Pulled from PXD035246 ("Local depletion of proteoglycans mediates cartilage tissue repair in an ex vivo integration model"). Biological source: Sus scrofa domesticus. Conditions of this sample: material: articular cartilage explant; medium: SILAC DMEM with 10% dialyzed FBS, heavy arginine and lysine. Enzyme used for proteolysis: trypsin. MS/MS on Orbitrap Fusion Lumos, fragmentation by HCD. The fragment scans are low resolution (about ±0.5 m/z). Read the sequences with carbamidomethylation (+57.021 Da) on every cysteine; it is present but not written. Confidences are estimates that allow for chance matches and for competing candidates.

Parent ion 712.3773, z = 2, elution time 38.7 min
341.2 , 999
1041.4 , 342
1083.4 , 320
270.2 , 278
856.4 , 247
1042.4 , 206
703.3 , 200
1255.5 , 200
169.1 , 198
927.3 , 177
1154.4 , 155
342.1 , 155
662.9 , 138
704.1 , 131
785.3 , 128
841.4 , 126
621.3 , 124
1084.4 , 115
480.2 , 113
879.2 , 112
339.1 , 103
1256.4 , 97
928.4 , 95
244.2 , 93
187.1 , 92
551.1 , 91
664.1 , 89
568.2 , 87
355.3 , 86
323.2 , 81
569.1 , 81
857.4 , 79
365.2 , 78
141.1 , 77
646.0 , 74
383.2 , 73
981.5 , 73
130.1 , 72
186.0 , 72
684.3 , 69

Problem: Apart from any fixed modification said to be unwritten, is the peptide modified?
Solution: No.

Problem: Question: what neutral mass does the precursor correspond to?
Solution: The calculation (m/z − 1.00728) × 2 returns 1422.740 Da.

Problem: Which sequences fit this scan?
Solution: PATINAATDLDPPK - 0.99

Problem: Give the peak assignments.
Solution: 130.1 is y_1-NH3, 141.1 is a_2, 169.1 is b_2, 244.2 is y_2, 270.2 is b_3, 323.2 is y_3-H2O, 341.2 is y_3, 355.3 is a_4, 365.2 is b_4-H2O, 383.2 is b_4, 480.2 is b_5-NH3, 551.1 is b_6-NH3, 568.2 is b_6, 621.3 is b_7-H2O, 684.3 is y_6, 703.3 is precursor-H2O²⁺, 785.3 is y_7, 856.4 is y_8, 857.4 is y_8 isotope, 927.3 is y_9, 928.4 is y_9 isotope, 1041.4 is y_10, 1042.4 is y_10 isotope, 1083.4 is b_11, 1084.4 is b_11 isotope, 1154.4 is y_11, 1255.5 is y_12, 1256.4 is y_12 isotope

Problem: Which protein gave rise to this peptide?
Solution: Tenascin (TNC, Q29116), residues 976 to 989 (not unique: other genes encoding it, 11).

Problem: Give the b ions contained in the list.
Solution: b2, b3, b4, b6 and b11.

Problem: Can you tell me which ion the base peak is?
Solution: At m/z 341.2 the ion is y_3, which denotes the last 3 residues (PPK), charge 1+.